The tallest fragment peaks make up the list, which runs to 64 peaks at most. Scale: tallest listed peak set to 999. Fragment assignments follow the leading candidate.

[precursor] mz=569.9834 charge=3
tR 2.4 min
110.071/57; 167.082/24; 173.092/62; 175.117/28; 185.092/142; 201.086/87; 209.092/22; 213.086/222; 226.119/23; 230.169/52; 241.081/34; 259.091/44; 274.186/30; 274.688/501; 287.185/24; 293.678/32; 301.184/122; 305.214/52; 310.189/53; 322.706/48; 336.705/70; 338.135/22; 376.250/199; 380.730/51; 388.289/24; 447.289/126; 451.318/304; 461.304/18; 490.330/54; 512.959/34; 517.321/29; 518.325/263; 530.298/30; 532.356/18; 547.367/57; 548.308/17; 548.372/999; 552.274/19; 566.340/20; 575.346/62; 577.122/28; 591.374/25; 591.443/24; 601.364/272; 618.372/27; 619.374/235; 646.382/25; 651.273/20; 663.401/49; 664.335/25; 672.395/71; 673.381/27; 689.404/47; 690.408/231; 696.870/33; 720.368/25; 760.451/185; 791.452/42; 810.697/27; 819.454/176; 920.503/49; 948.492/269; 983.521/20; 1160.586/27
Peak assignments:
451.318 y1
548.372 y2
274.688 y2++
663.401 y3
760.451 y4
380.730 y4++
376.250 b1
447.289 b2
518.325 b3
619.374 b4
690.408 b5
819.454 b6
948.492 b7
1160.586 b9
646.382 y3-NH3
601.364 b4-H2O
672.395 b5-H2O
490.330 a3
591.374 a4
791.452 a6
920.503 a7
173.092 int AT
185.092 int PD-CO
201.086 int AE
213.086 int PD
241.081 int EE-H2O
259.091 int EE
305.214 tag ion
First choice: [+304.2071]-AAATAEEPDPK[+304.2071]
Estimated confidence: high
Modifications: a TMTpro tag on the N-terminus and a TMTpro tag on K11; Theoretical neutral mass: 1706.9336 Da; Precursor error: -3.1 ppm; Bond coverage: 10 of 10; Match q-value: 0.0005; Organism: Homo sapiens

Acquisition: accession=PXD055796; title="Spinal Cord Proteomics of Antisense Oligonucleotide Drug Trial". Biological source: Homo sapiens. The sample: run type: fraction series; material: spinal cord tissue; extract: high-pH reversed-phase peptide fraction; fraction: 49. Digested with trypsin. Acquired on Orbitrap Astral with HCD.